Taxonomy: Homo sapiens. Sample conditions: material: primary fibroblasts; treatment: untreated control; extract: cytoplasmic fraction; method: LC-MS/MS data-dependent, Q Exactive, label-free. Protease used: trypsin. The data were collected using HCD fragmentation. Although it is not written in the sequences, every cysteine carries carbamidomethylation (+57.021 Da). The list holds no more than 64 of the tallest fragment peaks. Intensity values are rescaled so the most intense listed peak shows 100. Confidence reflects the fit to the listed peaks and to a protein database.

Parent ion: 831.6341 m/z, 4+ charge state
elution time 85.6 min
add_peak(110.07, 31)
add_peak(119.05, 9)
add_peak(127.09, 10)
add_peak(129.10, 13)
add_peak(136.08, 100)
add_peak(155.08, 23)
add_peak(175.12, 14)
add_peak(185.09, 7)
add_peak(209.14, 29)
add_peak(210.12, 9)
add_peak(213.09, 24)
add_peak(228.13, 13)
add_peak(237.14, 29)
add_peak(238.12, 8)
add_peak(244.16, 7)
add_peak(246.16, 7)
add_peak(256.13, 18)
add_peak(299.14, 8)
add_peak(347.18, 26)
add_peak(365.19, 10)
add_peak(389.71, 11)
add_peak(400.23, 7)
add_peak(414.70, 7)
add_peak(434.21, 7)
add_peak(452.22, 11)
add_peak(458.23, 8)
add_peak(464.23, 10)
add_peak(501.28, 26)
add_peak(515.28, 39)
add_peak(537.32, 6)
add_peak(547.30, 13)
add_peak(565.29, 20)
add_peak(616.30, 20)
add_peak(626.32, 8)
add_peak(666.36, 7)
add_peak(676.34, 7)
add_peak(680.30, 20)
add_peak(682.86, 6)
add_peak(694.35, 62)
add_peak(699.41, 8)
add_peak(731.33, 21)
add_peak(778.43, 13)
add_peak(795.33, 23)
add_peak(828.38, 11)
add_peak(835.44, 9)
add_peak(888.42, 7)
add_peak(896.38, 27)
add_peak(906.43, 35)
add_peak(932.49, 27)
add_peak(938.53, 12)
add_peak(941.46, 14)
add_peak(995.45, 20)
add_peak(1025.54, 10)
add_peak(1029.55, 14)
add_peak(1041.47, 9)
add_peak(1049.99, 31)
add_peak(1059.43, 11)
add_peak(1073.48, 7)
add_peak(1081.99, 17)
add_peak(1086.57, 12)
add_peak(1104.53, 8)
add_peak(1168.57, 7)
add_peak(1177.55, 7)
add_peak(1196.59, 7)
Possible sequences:
- HVQSLEPDPGTPGSERTEALYYTDDTAM(+15.99)AR | 90%
Molecular formula: C140H215N39O53S; Monoisotopic mass: 3322.5048 Da; Share of listed intensity explained: 71%; Protein: ADP-ribosylhydrolase ARH3 (ADPRS, Q9NX46); Precursor neutral mass: 3322.507 Da
Annotation: Imm-Y = 136.08, b6 = 694.35, b8 = 906.43, Imm-H = 110.07, y19-CH4SO++ = 1049.99, b2 = 237.14, a2 = 209.14, y8 = 896.38, y5-CH4SO = 501.28, b3-H2O = 347.18, int(PD) = 213.09, y7 = 795.33, int(PG) = 155.08, y7-CH4SO = 731.33, y9-CH4SO = 995.45, y6 = 680.30, y6-CH4SO = 616.30, int(PGT) = 256.13, y19++ = 1081.99, y1 = 175.12, b5-H2O = 547.30, int(VQ) = 228.13, y9 = 1059.43, b4 = 452.22, b3 = 365.19, int(PG-CO) = 127.09, y4 = 464.23, int(QSLE) = 458.23, int(PGT-H2O) = 238.12, int(PD-CO) = 185.09, a6 = 666.36, y19-NH3++ = 1073.48, b8-H2O = 888.42, y4-CH4SO = 400.23, b4-H2O = 434.21, y2 = 246.16, b6-H2O = 676.34